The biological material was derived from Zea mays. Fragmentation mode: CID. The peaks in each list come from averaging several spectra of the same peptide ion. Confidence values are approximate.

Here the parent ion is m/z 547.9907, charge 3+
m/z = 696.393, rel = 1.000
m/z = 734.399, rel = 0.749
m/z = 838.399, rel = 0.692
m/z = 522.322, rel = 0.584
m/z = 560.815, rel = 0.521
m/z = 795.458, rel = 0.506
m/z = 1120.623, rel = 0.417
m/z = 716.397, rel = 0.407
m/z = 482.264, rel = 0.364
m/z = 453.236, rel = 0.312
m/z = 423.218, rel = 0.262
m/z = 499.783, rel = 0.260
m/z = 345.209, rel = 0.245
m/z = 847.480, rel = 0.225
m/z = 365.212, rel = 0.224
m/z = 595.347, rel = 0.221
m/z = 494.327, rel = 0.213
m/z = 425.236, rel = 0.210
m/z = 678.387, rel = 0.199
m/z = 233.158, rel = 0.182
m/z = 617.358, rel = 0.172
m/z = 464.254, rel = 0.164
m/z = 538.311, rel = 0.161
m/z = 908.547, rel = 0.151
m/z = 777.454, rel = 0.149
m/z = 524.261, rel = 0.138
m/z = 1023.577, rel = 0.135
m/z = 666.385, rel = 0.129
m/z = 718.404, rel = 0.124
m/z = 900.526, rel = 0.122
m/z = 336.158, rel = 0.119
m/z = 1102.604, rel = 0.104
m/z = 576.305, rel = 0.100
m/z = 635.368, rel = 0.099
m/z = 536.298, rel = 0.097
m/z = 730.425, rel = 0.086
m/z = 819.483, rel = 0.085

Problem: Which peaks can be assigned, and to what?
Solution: y6 at 696.39; b7 at 734.40; b5 at 522.32; y10^2 at 560.82; y7 at 795.46; y10 at 1120.62; y13^2 at 716.40; y4 at 482.26; internal TIHT at 453.24; internal PLPD at 423.22; y3 at 345.21; b8 at 847.48; y5 at 595.35; a5 at 494.33; internal PDLV at 425.24; y6-18 at 678.39; y11^2 at 617.36; y4-18 at 464.25; y8 at 908.55; y7-18 at 777.45; y9 at 1023.58; internal HTP at 336.16; y10-18 at 1102.60; internal PLPDLV at 635.37; internal PLPDL at 536.30; a8 at 819.48

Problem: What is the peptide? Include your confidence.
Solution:
1. PITPLPDLVTIHTPK (99%)

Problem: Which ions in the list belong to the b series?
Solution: b5, b7 and b8.

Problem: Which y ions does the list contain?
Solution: y3, y4, y5, y6, y7, y8, y9, y10, y11 and y13.

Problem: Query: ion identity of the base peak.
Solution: The ion observed at m/z 696.393 is y6. It represents the last 6 residues (TIHTPK), charge 1+.